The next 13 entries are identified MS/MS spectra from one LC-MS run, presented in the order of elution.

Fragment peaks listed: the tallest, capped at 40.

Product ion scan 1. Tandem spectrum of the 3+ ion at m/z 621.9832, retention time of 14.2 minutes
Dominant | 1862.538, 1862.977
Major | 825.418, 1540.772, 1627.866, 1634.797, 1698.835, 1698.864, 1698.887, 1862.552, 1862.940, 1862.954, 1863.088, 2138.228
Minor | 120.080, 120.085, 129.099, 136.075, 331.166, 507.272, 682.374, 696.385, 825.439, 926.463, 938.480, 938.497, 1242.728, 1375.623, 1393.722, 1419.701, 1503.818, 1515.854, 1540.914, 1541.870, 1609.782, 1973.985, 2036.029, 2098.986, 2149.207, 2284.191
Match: PLKNQDEINKNVM[Oxidation]SAF [90%]
Formula: C80H130N22O27S
Mass error: +4.4 ppm
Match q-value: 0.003
Organism: Homo sapiens
Observed mass: 1862.928 Da
Stretches of unproven order: P1-D6, N9-V12
Labelled peaks: y8 at 926.463, b6 at 696.385, b7 at 825.418, b8 at 938.497, b12 at 1393.722, b13 at 1540.772, b14 at 1627.866, b15 at 1698.835, b14-H2O at 1609.782, immonium F at 120.080

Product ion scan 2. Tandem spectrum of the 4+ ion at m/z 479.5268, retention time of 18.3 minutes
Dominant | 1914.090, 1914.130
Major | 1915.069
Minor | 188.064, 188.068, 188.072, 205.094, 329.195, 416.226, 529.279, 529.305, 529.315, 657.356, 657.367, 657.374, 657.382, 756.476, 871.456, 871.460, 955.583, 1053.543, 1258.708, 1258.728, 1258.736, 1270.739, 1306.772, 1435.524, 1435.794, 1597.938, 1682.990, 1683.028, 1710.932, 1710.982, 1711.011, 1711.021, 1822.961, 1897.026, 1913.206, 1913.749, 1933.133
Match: ATRSIQVDGKTIKAQIW [99%]
Formula: C85H143N25O25
Mass error: +4.9 ppm
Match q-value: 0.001
Observed mass: 1914.078 Da
Stretches of unproven order: A1-R3, V7-D8, G9-I12, K13-Q15
Labelled peaks: y1 at 205.094, y11 at 1258.708, b3 at 329.195, b4 at 416.226, b5 at 529.305, b6 at 657.367, b8 at 871.460, b12 at 1270.739, b15 at 1597.938, b16 at 1710.982, a16 at 1682.990, p at 1915.069

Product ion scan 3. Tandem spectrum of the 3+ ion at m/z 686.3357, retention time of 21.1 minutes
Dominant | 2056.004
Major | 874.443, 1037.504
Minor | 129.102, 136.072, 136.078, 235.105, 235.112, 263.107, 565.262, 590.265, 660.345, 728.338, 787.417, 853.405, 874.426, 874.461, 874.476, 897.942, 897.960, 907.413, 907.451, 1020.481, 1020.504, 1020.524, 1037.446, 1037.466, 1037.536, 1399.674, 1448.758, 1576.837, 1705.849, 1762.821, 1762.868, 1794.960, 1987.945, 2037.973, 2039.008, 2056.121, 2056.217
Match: DFSSKLDNIYSSDKFYK [90%]
Formula: C94H137N21O31
Mass error: +3.1 ppm
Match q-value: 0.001
Organism: Homo sapiens
Observed mass: 2055.985 Da
Stretches of unproven order: D1-F2, S3-K5, L6-N8, S12-K17
Labelled peaks: y6 at 787.417, y7 at 874.426, y8 at 1037.504, y15 at 1794.960, y15 2+ at 897.942, b2 at 263.107, b5 at 565.262, b8 at 907.413, b9 at 1020.504, y1-H2O at 129.102, y8-NH3 at 1020.481, b6-H2O at 660.345, b13-NH3 2+ at 728.338, a2 at 235.105, immonium Y at 136.078

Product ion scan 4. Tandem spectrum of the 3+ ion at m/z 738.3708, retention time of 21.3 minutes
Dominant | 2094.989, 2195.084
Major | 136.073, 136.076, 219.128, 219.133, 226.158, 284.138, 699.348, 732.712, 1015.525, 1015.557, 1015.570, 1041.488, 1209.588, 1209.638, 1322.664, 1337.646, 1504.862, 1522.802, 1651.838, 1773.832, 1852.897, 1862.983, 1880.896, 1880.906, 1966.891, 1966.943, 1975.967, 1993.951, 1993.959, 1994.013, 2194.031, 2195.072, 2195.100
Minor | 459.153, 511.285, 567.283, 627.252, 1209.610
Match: KPWLEPTYHGIVTENDNTV [90%]
Formula: C100H149N25O32
Mass error: +4.8 ppm
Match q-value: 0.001
Organism: Homo sapiens
Observed mass: 2212.091 Da
Stretches of unproven order: K1-P2, W3-Y8, H9-G10, V12-T13, N15-D16, T18-V19
Labelled peaks: y2 at 219.133, b2 at 226.158, b8 at 1015.525, b10 at 1209.610, b11 at 1322.664, b13 at 1522.802, b14 at 1651.838, b16 at 1880.906, a16 at 1852.897, immonium Y at 136.076

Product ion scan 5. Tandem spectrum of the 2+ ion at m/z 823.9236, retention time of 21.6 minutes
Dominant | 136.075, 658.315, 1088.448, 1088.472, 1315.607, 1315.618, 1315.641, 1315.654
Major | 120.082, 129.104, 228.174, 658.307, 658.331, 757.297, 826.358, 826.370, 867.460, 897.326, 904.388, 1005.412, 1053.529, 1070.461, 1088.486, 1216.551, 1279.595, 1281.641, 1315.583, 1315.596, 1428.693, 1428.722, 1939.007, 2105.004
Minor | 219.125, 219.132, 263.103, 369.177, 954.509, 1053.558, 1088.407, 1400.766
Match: VKPSPSAAEADFDIVT [90%]
Formula: C73H115N17O26
Mass error: +7.7 ppm
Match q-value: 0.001
Organism: Homo sapiens
Observed mass: 1645.833 Da
Stretches of unproven order: V1-K2, P3-E9, A10-D11, F12-D13, V15-T16
Labelled peaks: y2 at 219.132, b2 at 228.174, b9 at 867.460, b11 at 1053.529, b13 at 1315.618, b13 2+ at 658.315, b14 at 1428.693, int(PSPS) at 369.177, immonium F at 120.082

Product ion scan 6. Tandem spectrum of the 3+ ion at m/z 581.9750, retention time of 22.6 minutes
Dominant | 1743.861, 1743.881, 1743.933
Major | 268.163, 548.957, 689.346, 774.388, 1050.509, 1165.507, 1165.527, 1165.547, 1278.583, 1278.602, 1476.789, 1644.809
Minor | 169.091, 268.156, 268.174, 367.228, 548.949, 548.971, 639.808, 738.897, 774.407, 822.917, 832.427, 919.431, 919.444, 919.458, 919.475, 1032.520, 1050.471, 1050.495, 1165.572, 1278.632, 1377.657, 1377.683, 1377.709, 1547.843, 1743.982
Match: VPAVVIDMSGLREKDD [99%]
Formula: C74H126N20O26S
Mass error: +9.1 ppm
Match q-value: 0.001
Organism: Homo sapiens
Observed mass: 1742.903 Da
Stretches of unproven order: G10-D16
Labelled peaks: y7 at 832.427, y8 at 919.444, y9 at 1050.495, y10 at 1165.507, y11 at 1278.602, y11 2+ at 639.808, y12 at 1377.657, y12 2+ at 689.346, y13 at 1476.789, y13 2+ at 738.897, y14 2+ at 774.388, y15 at 1644.809, y15 2+ at 822.917, y15 3+ at 548.949, b3 at 268.163, b4 at 367.228, p at 1743.881

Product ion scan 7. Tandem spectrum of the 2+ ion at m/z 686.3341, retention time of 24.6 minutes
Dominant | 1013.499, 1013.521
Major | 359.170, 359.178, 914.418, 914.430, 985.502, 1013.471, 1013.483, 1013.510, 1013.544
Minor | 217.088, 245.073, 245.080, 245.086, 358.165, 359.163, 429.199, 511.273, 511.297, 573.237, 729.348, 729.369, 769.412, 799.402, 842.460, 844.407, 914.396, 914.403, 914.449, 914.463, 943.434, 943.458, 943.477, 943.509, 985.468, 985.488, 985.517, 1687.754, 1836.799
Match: DEIAVDRDVPWG [99%]
Formula: C60H90N16O21
Mass error: +5.1 ppm
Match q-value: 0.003
Organism: Homo sapiens
Observed mass: 1370.654 Da
Stretches of unproven order: D1-E2, P10-G12
Labelled peaks: y3 at 359.170, y6 at 729.369, y7 at 844.407, y8 at 943.458, b2 at 245.080, b3 at 358.165, b4 at 429.199, b7 at 799.402, b8 at 914.418, b9 at 1013.483, a2 at 217.088, a9 at 985.502

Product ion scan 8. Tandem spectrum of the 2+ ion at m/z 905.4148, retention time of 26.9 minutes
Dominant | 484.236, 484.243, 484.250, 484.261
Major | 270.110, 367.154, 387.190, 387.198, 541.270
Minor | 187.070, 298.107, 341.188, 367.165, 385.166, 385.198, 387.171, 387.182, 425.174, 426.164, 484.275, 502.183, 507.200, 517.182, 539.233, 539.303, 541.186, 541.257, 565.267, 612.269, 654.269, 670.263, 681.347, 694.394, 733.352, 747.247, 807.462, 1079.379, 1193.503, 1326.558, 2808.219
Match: GEEGEAGDEELPLPPGDV [90%]
Formula: C76H116N18O33
Mass error: +11.0 ppm
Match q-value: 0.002
Organism: Homo sapiens
Observed mass: 1808.815 Da
Stretches of unproven order: G1-E2, E3-E5, A6-E10, P12-L13, P15-V18
Labelled peaks: y4 at 387.190, y5 at 484.243, y7 at 694.394, y8 at 807.462, b2 at 187.070, b5 at 502.183, b13 at 1326.558, b3-H2O at 298.107, int(PGD) at 270.110, int(PPGD) at 367.165

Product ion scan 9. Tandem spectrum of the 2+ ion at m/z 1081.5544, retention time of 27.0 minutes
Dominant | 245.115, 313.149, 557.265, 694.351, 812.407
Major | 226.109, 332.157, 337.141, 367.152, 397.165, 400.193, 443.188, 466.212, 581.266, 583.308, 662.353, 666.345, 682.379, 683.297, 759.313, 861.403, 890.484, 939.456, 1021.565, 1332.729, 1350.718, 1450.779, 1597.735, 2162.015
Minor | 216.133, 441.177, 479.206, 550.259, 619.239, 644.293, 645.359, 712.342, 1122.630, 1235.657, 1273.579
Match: EPKEDLPVITIDPASPQSPE [90%]
Formula: C95H152N22O35
Mass error: +7.0 ppm
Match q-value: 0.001
Organism: Homo sapiens
Observed mass: 2161.094 Da
Stretches of unproven order: E1-L6, P7-I9, P13-A14, P16-Q17, P19-E20
Labelled peaks: y2 at 245.115, y3 at 332.157, y5 at 557.265, y6 at 644.293, y8 at 812.407, y14 at 1450.779, b6 at 712.342, b9 at 1021.565, b10 at 1122.630, b11 at 1235.657, b12 at 1350.718, y4-NH3 at 443.188, b4-H2O at 466.212, b5-H2O at 581.266, b6-H2O at 694.351, b8-H2O at 890.484, b12-H2O at 1332.729, int(SPQ) at 313.149, int(PKEDL) at 583.308

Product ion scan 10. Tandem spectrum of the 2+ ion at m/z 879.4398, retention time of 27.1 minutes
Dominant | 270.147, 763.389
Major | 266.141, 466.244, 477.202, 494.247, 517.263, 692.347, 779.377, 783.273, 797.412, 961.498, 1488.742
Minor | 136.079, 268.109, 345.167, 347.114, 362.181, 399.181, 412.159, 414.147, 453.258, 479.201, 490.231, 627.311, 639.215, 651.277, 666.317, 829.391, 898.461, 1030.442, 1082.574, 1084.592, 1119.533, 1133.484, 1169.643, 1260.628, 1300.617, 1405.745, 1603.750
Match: VAVNSYYPTPPAPMPGP [90%]
Formula: C82H120N18O23S
Mass error: +8.9 ppm
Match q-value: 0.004
Organism: Homo sapiens
Observed mass: 1756.865 Da
Stretches of unproven order: V1-Y7, P8-T9, P11-A12, P13-M14, P15-P17
Labelled peaks: y3 at 270.147, y7 at 666.317, y8 at 763.389, y10 at 961.498, b7 at 797.412, b12 at 1260.628, b14 at 1488.742, b5-H2O at 453.258, b7-H2O at 779.377, int(YPT) at 362.181, int(PPAPM) at 494.247, immonium Y at 136.079

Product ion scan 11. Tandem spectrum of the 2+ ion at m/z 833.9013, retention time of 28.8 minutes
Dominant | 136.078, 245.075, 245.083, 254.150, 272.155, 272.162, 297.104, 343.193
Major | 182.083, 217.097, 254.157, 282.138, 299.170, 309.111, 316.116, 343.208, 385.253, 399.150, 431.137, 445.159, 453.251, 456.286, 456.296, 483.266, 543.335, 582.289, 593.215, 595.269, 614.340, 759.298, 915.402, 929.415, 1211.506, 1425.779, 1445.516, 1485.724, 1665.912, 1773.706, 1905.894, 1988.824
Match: ASLAITGLQAEDEADY [90%]
Formula: C71H111N17O29
Mass error: +8.8 ppm
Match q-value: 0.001
Organism: Homo sapiens
Observed mass: 1665.788 Da
Stretches of unproven order: A1-L3, T6-G7, L8-A14
Labelled peaks: y1 at 182.083, y2 at 297.104, y11 at 1211.506, b3 at 272.162, b4 at 343.193, b5 at 456.286, b7 at 614.340, b15 at 1485.724, b3-H2O at 254.150, int(GLQ) at 299.170, int(AED) at 316.116, int(DEAD) at 431.137, int(AEDE) at 445.159, immonium Y at 136.078

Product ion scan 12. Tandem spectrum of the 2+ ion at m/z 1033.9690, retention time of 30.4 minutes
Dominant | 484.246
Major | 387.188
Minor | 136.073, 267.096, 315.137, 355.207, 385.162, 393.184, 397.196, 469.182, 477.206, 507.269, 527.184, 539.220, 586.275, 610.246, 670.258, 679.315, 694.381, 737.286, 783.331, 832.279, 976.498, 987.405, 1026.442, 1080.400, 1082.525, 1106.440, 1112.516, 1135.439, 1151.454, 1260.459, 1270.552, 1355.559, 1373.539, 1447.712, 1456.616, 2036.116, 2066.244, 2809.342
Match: DAAGEEGEAGDEELPLPPGDV [90%]
Formula: C86H131N21O38
Mass error: +13.1 ppm
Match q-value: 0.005
Organism: Homo sapiens
Observed mass: 2065.923 Da
Stretches of unproven order: D1-G4, E5-E13, P15-L16, P18-V21
Labelled peaks: y4 at 387.188, y5 at 484.246, y7 at 694.381, b4 at 315.137, b13 at 1260.459, b14 at 1373.539, b14-H2O at 1355.559

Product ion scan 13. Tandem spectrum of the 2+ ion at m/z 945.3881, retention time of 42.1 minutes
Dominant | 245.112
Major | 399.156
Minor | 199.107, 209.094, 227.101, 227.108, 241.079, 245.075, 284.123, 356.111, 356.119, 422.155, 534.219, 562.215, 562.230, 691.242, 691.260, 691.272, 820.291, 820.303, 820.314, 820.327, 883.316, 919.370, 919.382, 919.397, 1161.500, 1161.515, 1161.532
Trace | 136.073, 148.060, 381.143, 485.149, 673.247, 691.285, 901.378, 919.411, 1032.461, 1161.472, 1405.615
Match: [Gln->pyro-Glu]-QEDEPEGDYEEVLEPE [90%]
Formula: C80H112N16O37
Mass error: +12.8 ppm
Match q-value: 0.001
Organism: Homo sapiens
Observed mass: 1888.762 Da
Stretches of unproven order: Q1-E2, P5-D8, Y9-E14
Labelled peaks: y1 at 148.060, y2 at 245.112, y12 at 1405.615, b2 at 241.079, b3 at 356.111, b4 at 485.149, b8 at 883.316, y2-H2O at 227.101, y10-H2O at 1161.500, int(ED) at 245.075, int(PEG) at 284.123, int(PEGD) at 399.156, int(YEE) at 422.155, int(PEGDY) at 562.215, int(PEGDYE) at 691.260, immonium Y at 136.073

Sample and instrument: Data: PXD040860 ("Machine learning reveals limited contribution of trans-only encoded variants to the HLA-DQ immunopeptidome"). organism=Homo sapiens. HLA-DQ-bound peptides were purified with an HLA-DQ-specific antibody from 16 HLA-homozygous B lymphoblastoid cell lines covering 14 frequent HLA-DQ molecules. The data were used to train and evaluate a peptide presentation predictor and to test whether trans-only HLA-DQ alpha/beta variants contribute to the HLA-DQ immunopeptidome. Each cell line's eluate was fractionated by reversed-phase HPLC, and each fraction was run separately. Experimental condition: run type: fraction series; strain: IHW09023; material: HLA-homozygous B lymphoblastoid cells; medium: RPMI with 15% fetal bovine serum and sodium pyruvate; extract: HLA-DQ-bound peptides (SPVL3 antibody affinity eluate); fraction: RP-HPLC fraction 22. Digestion protocol: none (no protease). Spectrometer: TripleTOF 5600.